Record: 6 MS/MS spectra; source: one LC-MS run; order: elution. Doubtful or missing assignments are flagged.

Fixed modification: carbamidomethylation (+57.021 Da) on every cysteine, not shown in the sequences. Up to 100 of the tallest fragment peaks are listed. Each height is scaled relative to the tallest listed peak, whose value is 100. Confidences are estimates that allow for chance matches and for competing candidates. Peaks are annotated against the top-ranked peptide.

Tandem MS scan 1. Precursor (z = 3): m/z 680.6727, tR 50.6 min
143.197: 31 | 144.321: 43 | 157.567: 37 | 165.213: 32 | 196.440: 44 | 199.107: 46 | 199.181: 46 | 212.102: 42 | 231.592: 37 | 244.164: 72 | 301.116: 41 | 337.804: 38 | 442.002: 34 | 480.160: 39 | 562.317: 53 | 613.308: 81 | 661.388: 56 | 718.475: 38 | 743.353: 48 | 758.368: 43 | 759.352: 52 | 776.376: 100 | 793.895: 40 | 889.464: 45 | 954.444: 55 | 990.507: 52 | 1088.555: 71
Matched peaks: y2 at 244.164, y7 at 776.376, y8 at 889.464, y9 at 990.507, b6 at 613.308, y7-H2O at 758.368, y7-NH3 at 759.352
Candidate: VGAHTFPNEPTLQSTDTPK
Estimated confidence: probable, 90%
Alternative assignments: nothing close
Mass error: +0.1 ppm; Order not fixed by the main ion series: V1-F6, P7-P10, Q13-T17, P18-K19

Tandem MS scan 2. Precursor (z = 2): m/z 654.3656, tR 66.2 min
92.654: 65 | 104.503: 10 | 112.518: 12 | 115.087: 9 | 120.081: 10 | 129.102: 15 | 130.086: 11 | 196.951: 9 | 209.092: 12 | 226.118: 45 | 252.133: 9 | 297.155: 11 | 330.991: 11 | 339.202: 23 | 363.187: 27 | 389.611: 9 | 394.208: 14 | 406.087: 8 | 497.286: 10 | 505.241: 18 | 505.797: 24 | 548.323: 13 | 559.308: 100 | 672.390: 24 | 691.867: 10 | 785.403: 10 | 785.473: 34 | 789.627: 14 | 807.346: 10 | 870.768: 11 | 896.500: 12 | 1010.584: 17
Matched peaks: y3 at 363.187, y5 at 559.308, y6 at 672.390, y7 at 785.473, y9 at 1010.584, y9++ at 505.797, y1-H2O at 129.102, y1-NH3 at 130.086, y8-NH3 at 896.500, y9-NH3++ at 497.286, b2-H2O at 209.092, b5-H2O at 505.241, internal PQ at 226.118, internal APQ at 297.155, internal PQL at 339.202, internal PAPQ at 394.208
Candidate: EPAPQLLPVTDK
Estimated confidence: probable, 90%
Alternative assignments: nothing close
Mass error: +2.6 ppm; Order not fixed by the main ion series: E1-A3, P4-Q5, P8-V9, T10-K12

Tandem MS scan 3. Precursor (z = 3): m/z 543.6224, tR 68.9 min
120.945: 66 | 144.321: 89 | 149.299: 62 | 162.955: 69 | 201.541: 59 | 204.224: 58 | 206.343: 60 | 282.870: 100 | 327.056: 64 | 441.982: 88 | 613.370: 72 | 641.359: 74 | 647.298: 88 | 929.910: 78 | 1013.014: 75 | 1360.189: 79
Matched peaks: y5 at 647.298, b5 at 641.359, a5 at 613.370
Candidate: RILEELDLDEQQK
Estimated confidence: uncertain, 60%
Alternative assignments: nothing close

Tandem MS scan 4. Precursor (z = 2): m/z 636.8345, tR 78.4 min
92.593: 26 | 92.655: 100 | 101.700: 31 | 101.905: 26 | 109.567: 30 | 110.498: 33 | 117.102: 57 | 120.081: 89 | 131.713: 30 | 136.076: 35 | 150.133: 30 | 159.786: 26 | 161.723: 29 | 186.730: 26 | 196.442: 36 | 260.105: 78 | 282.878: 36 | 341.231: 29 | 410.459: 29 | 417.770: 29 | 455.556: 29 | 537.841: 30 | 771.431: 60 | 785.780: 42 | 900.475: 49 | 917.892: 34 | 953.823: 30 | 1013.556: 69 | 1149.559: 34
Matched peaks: y7 at 771.431, y8 at 900.475, y9 at 1013.556, b2 at 260.105
Candidate: VCLESAVELPR
Estimated confidence: probable, 90%
Alternative assignments: nothing close
Mass error: +0.1 ppm; Order not fixed by the main ion series: V1-C2, S5-R11

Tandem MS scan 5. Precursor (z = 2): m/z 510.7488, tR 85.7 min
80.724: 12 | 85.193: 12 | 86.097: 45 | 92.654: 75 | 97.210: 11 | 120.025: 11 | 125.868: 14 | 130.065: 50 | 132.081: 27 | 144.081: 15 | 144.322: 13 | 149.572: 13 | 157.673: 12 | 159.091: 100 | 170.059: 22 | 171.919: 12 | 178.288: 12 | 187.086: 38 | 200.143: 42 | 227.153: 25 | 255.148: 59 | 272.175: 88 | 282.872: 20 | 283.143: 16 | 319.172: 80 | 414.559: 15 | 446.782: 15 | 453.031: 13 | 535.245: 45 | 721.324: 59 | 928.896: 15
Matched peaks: y3 at 319.172, y5 at 535.245, y6 at 721.324, a2 at 272.175, L/I immonium at 86.097, W immonium at 159.091
Candidate: WLWTDGSR
Estimated confidence: probable, 90%
Alternative assignments: nothing close
Mass error: +0.6 ppm; Order not fixed by the main ion series: W1-L2, T4-D5, G6-R8

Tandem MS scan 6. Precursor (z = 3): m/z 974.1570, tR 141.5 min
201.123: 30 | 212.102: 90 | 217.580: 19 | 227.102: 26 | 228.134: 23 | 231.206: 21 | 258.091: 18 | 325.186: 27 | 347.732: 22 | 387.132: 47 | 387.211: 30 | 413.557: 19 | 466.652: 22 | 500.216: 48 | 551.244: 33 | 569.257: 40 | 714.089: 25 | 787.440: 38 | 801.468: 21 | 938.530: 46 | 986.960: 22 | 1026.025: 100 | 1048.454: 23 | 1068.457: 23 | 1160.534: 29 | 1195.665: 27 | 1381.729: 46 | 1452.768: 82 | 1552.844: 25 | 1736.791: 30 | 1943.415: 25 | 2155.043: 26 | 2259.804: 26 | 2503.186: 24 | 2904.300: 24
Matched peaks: y7 at 801.468, y8 at 938.530, y11 at 1195.665, y13 at 1381.729, y14 at 1452.768, y19++ at 1026.025, internal VAG at 228.134, internal PNL at 325.186, internal PCE at 387.132, internal LPCE at 500.216, internal PNLED at 569.257
Candidate: TSPNLEDLPCELVAGEGSIHEELLGLK
Estimated confidence: uncertain, 60%
Alternative assignments: nothing close

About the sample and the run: The analysed material came from Sparus aurata. Recorded for this sample: material: skin mucus; treatment: hypoxia. Proteins were subjected to digestion with trypsin. Instrument: Q Exactive.